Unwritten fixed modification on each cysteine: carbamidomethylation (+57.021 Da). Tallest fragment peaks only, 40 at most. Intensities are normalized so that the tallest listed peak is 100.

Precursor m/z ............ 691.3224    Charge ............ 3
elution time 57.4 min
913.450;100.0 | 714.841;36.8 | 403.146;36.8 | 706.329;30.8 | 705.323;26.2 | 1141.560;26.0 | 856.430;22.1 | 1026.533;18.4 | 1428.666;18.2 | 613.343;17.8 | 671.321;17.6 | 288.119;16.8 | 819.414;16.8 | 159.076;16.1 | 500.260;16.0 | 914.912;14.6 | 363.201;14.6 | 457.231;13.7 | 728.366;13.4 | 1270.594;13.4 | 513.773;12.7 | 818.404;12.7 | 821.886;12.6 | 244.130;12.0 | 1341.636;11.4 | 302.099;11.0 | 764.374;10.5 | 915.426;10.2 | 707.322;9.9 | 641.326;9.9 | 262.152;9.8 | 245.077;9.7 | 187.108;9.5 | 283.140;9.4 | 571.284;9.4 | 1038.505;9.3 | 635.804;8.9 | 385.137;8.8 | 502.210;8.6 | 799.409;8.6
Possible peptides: {"AATGEDVSAEDLGGADLHTSR": "very strong"}
Molecular formula: C83H134N26O36; Monoisotopic mass: 2070.9454 Da; Error: -0.0 ppm; Intensity explained: 84%; Backbone bonds with an ion: 16 of 20; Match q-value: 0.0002; Source protein: Probable methylcrotonoyl-CoA carboxylase beta chain, mitochondrial (RvY_16463, A0A1D1VYI5); Residues: 253-273; Measured neutral mass: 2070.945 Da
Fragment matches:
913.450;100.0 (y9) | 714.841;36.8 (y14++) | 403.146;36.8 (TGED internal) | 706.329;30.8 (y14-NH3++) | 705.323;26.2 (n/a) | 1141.560;26.0 (y11) | 856.430;22.1 (y8) | 1026.533;18.4 (y10) | 1428.666;18.2 (y14) | 613.343;17.8 (y5) | 671.321;17.6 (y13++) | 288.119;16.8 (TGE internal) | 819.414;16.8 (n/a) | 159.076;16.1 (TG internal) | 500.260;16.0 (y4) | 914.912;14.6 (y18++) | 363.201;14.6 (y3) | 457.231;13.7 (y9++) | 728.366;13.4 (y6) | 1270.594;13.4 (y12) | 513.773;12.7 (y10++) | 818.404;12.7 (n/a) | 821.886;12.6 (y16++) | 244.130;12.0 (b3) | 1341.636;11.4 (y13) | 302.099;11.0 (GED internal) | 764.374;10.5 (y15++) | 915.426;10.2 (n/a) | 707.322;9.9 (n/a) | 641.326;9.9 (n/a) | 262.152;9.8 (y2) | 245.077;9.7 (ED internal) | 187.108;9.5 (VS internal) | 283.140;9.4 (b4-H2O) | 571.284;9.4 (y11++) | 1038.505;9.3 (n/a) | 635.804;8.9 (y12++) | 385.137;8.8 (n/a) | 502.210;8.6 (n/a) | 799.409;8.6 (y7)

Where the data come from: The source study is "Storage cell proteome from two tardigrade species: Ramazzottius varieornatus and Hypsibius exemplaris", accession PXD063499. The study's record names Ramazzottius varieornatus and Hypsibius exemplaris. Sample details: material: storage cells; treatment: starved 48 h. For digestion, trypsin was used. Data were collected with HCD fragmentation on Orbitrap Exploris 480.